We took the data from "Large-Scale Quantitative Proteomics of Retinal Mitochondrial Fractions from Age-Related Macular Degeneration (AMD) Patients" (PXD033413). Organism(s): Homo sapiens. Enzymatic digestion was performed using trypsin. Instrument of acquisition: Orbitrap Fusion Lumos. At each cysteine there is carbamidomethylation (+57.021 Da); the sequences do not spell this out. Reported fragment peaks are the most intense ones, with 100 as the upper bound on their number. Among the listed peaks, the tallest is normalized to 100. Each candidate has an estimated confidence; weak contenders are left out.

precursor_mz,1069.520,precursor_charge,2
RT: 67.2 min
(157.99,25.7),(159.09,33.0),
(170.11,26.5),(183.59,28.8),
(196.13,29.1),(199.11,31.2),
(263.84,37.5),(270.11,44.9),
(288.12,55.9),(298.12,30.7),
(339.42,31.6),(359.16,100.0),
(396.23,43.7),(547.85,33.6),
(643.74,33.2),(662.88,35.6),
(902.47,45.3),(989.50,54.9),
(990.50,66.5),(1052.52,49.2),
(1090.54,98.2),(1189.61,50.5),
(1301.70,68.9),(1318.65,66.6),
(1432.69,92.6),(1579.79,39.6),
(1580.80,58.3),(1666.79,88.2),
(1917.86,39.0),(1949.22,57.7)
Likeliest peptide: ASEALSFNEVTSGAQDDLRK
Estimated probability: 99%
Could also be: -
Mods: none
Molecular formula: C89H144N26O35
Monoisotopic mass: 2137.0287 Da
Backbone bonds with an ion: 11 of 19
Protein match: Mitochondrial inner membrane m-AAA protease component paraplegin (SPG7, Q9UQ90)
Position in protein: 634-653
Protein's organism: Homo sapiens
Order not fixed by the main ion series: A1-S2, G13-K20
Annotation: b(3)-18 270.11, b(3) 288.12, b(4) 359.16, y(8) 902.47, y(9) 989.50, y(18)^2 990.50, y(10) 1090.54, y(11) 1189.61, y(12) 1318.65, y(13) 1432.69, y(14) 1579.79, y(14) 13C 1580.80, y(15) 1666.79